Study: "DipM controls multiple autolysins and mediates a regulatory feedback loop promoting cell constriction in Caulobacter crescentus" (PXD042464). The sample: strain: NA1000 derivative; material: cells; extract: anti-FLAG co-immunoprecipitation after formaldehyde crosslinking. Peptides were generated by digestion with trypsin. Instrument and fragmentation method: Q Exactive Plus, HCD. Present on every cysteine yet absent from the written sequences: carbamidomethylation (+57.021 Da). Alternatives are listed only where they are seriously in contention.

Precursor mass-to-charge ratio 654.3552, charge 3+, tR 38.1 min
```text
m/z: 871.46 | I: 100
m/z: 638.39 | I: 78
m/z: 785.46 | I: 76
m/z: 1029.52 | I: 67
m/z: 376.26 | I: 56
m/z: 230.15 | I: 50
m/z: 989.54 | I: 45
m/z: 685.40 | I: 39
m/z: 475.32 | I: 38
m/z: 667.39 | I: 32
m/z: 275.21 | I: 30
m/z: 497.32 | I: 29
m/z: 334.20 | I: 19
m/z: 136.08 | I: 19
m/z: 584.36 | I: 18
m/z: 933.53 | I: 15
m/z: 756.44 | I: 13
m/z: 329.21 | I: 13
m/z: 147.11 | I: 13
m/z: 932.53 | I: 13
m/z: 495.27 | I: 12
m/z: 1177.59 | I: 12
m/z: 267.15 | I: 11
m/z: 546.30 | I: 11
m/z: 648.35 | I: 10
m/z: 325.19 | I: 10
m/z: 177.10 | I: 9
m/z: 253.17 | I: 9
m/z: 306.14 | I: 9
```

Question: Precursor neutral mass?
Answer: Neutral mass: 1960.044 Da; formula: (m/z − 1.00728) × 3.

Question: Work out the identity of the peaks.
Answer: 136.08 (imm. Y), 147.11 (y1+), 230.15 (int. TK), 253.17 (b2-NH3+), 275.21 (y2+), 306.14 (int. TGF), 334.20 (b6-H2O++), 376.26 (y3+), 475.32 (y4+), 495.27 (y8++), 497.32 (b4+), 584.36 (b5+), 638.39 (y5+), 648.35 (precursor-H2O+++), 667.39 (b6-H2O+), 685.40 (b6+), 756.44 (b7+), 785.46 (y6+), 871.46 (b8+), 932.53 (y7+), 933.53 (y7+ iso1), 989.54 (y8+), 1029.52 (b10+)

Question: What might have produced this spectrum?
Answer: IRLNSTADTGFFYVTKK
Confidence: 99%

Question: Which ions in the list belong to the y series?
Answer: y1, y2, y3, y4, y5, y6, y7 and y8.

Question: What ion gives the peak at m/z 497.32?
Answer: m/z 497.32 is identified as b4+, representing the first 4 residues (IRLN), charge 1+.

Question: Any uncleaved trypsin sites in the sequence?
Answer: It contains 2, located after R2 and K16.